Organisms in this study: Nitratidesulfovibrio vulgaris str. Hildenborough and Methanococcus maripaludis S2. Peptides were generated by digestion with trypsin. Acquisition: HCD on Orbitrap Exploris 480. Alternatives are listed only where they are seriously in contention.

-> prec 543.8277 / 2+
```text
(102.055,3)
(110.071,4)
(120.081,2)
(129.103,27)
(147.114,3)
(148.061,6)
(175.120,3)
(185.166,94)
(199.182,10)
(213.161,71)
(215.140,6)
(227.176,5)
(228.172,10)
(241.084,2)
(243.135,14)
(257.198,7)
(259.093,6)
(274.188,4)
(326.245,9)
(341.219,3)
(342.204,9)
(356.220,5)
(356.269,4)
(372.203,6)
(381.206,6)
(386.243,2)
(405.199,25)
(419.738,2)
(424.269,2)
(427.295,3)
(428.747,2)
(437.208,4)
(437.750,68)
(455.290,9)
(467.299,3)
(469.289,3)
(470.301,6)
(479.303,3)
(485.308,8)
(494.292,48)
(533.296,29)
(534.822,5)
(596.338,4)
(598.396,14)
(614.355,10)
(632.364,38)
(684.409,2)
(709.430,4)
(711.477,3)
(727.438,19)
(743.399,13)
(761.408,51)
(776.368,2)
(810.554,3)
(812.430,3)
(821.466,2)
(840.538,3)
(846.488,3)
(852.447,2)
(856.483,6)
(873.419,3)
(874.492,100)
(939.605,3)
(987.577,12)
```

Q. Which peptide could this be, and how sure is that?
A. VLLEVKKEE - 0.99

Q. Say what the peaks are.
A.
y7	874.49
a2	185.17
b2	213.16
y7^2	437.75
y6	761.41
y8^2	494.29
y5	632.36
y4	533.30
y3	405.20
LE internal	243.14
y6-H2O	743.40
y8	987.58
VK internal	228.17
LL-CO internal	199.18
y5-H2O	614.36
LEV internal	342.20
b3	326.25
b4	455.29
EVKK internal	485.31
KK internal	257.20
y6^2	381.21
y2-H2O	259.09
y1	148.06
b8^2	470.30
y6-H2O^2	372.20
y7-H2O	856.48
LE-CO internal	215.14
LL internal	227.18
LLE internal	356.22
precursor-H2O^2	534.82
VKK internal	356.27
imm(E)	102.06
a4	427.30
b7	810.55
KKE internal	386.24
y7-H2O^2	428.75

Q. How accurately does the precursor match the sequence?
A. Error in ppm: +7.0 (calculated m/z 543.8239).

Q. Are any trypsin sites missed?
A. The peptide has 2, after K6 and K7.

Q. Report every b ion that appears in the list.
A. b2, b3, b4, b7 and b8.

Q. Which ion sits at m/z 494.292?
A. The peak at m/z 494.292 is the ion y8^2, which here means the last 8 residues (LLEVKKEE), charge 2+.